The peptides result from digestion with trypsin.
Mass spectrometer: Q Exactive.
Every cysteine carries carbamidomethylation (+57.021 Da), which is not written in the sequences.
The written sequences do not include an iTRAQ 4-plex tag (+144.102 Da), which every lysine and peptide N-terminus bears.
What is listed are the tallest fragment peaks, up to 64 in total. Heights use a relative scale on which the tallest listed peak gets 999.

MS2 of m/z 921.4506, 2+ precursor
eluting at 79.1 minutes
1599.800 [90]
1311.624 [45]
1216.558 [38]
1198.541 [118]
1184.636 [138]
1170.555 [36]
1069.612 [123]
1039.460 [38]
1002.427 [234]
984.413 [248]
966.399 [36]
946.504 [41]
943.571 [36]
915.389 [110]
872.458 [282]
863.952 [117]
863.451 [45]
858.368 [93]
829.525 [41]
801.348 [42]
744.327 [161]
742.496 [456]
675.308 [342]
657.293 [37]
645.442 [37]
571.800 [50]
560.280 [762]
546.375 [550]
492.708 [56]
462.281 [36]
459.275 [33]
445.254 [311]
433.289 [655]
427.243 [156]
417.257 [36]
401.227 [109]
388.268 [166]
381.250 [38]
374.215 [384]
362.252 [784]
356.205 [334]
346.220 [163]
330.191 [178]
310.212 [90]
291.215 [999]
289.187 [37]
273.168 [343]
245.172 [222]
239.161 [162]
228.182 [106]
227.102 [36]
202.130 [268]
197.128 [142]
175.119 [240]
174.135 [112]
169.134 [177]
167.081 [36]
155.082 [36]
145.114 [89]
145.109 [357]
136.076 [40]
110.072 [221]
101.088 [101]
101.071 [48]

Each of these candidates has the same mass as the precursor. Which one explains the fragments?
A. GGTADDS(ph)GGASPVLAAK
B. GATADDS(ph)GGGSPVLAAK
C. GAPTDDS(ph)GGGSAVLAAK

Answer: B (GATADDS(ph)GGGSPVLAAK). For the b and y ions, the match counts are 8 for A, 14 for B and 8 for C.

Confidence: very strong
Fragment assignments:
- 291.215: y1
- 362.252: y2
- 433.289: y3
- 546.375: y4
- 645.442: y5
- 742.496: y6
- 829.525: y7
- 943.571: y9
- 202.130: b1
- 273.168: b2
- 374.215: b3
- 445.254: b4
- 560.280: b5
- 675.308: b6
- 1069.612: y11-98
- 1184.636: y12-98
- 356.205: b3-18
- 427.243: b4-18
- 657.293: b6-18
- 744.327: b7-98
- 801.348: b8-98
- 858.368: b9-98
- 915.389: b10-98
- 1002.427: b11-98
- 1198.541: b13-98
- 1311.624: b14-98
- 174.135: a1
- 245.172: a2
- 346.220: a3
- 417.257: a4
- 872.458: precursor-98(2+)
- 169.134: internal PV-28
- 197.128: internal PV
- 310.212: internal PVL
- 381.250: internal PVLA
- 145.109: intact tag